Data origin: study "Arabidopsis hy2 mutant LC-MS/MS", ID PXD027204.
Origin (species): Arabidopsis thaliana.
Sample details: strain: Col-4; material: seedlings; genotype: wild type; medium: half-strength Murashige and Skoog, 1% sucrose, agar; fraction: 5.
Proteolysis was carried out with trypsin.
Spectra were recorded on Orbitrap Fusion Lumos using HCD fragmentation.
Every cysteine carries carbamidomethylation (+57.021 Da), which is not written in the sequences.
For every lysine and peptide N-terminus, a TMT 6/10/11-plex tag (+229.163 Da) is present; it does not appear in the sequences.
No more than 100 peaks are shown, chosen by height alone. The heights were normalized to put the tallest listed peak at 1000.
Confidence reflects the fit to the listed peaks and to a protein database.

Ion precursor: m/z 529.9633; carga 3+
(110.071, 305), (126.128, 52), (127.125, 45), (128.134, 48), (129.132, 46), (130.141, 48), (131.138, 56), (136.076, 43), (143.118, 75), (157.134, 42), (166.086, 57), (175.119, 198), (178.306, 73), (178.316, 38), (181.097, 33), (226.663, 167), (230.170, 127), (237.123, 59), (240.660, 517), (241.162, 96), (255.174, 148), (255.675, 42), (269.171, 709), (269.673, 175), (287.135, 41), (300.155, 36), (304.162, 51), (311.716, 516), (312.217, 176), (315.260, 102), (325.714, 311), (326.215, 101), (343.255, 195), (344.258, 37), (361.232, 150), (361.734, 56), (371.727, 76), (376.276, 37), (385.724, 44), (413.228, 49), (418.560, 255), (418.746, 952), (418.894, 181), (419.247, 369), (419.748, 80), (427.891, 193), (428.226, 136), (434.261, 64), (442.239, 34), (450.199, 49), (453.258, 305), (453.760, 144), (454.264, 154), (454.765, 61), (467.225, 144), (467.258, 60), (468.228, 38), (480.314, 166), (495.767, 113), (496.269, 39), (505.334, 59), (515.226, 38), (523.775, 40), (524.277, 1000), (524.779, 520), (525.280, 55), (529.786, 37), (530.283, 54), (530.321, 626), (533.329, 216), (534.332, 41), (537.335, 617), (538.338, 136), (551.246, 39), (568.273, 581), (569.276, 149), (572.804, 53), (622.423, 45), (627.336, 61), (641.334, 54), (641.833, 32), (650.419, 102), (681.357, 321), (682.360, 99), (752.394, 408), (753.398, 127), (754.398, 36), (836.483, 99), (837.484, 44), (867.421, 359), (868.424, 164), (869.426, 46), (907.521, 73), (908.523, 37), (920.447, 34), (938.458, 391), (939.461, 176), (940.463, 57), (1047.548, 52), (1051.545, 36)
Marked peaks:
y1	175.12
y2	304.16
y3	467.23
y4	568.27
y5	681.36
y6	752.39
y7	867.42
y8	938.46
y9	1051.55
b1	343.26
b2	480.31
b2^2	240.66
b3	537.34
b3^2	269.17
b4	650.42
b4^2	325.71
b5^2	361.23
b6	836.48
b6^2	418.75
b7	907.52
y2-NH3	287.14
y3-NH3	450.20
y4-NH3	551.25
y8-H2O	920.45
a1	315.26
a4	622.42
int. LAD	300.16
immonium H	110.07
immonium Y	136.08
whole tag	230.17
reporter	126.13
reporter	127.13
reporter	128.13
reporter	129.13
reporter	130.14
reporter	131.14
b2^2+i	241.16
b3^2+i	269.67
b4^2+i	326.22
b1+i	344.26
b5^2+i	361.73
b6^2+i	419.25
b6^2+2i	419.75
y3+i	468.23
b3+i	538.34
y4+i	569.28
y5+i	682.36
y6+i	753.40
y6+2i	754.40
b6+i	837.48
y7+i	868.42
y7+2i	869.43
b7+i	908.52
y8+i	939.46
y8+2i	940.46
Proposed peptide: IHGLADALTYER 99%
PTMs: only the fixed ones
Formula: C68[13C]4H115N18[15N]O21
Mass error: +3.9 ppm
Explained intensity: 60%
Bond coverage: 11 of 11
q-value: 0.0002
Order taken from the database: none